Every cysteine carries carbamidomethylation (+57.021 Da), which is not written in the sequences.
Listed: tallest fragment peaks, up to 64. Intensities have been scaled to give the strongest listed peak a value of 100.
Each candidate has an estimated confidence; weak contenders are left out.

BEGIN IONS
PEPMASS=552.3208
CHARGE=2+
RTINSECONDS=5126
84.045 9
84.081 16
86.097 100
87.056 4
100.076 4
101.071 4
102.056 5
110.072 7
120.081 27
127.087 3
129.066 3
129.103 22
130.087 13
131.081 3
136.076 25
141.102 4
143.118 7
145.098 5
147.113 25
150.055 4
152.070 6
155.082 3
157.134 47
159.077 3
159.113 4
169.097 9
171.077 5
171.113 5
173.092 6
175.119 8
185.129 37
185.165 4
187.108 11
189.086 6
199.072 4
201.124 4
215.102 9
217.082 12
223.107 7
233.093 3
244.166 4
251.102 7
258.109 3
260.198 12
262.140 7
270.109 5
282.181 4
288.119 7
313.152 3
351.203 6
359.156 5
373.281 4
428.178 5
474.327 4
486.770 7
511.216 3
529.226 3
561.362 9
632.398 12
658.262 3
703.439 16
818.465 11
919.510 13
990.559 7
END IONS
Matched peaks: imm L/I at 86.097, a(2) at 157.134, b(2) at 185.129, y(1) at 147.113, y(1)-H2O at 129.103, y(7) at 703.439, imm K-NH3 at 84.081, y(9) at 919.510, y(1)-NH3 at 130.087, y(6) at 632.398, y(2) at 260.198, int(TD) at 217.082, y(8) at 818.465, y(5) at 561.362, y(10)-H2O^2+ at 486.770, int(ATD) at 288.119, int(ST) at 189.086, int(AT) at 173.092, int(ST-H2O) at 171.077, int(ATD-H2O) at 270.109, int(AT-CO) at 145.098, int(ATDA) at 359.156, y(3) at 373.281, int(TD-H2O) at 199.072, y(4) at 474.327, int(DAA) at 258.109, int(AS-CO) at 131.081, int(AT-H2O) at 155.082, int(AS) at 159.077
Match: LATDAASTILK
Confidence in the match: confident, 99%
Modified residues: none; Formula: C48H86N12O17; Mass error: +3.3 ppm; Share of listed intensity explained: 65%; Bonds covered: 9 of 10; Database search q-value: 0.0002; Protein: T-complex protein 1 subunit theta (cct-8, Q9N358); Protein positions: 508-518; Order not fixed by the main ion series: L1-A2

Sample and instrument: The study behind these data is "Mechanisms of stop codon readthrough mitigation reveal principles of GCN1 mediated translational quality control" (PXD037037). The study covers Caenorhabditis elegans and Homo sapiens. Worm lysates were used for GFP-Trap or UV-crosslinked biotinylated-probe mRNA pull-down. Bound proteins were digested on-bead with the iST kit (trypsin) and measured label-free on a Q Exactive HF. Protein digestion was performed with trypsin. MS instrument: Q Exactive HF | fragmentation: HCD.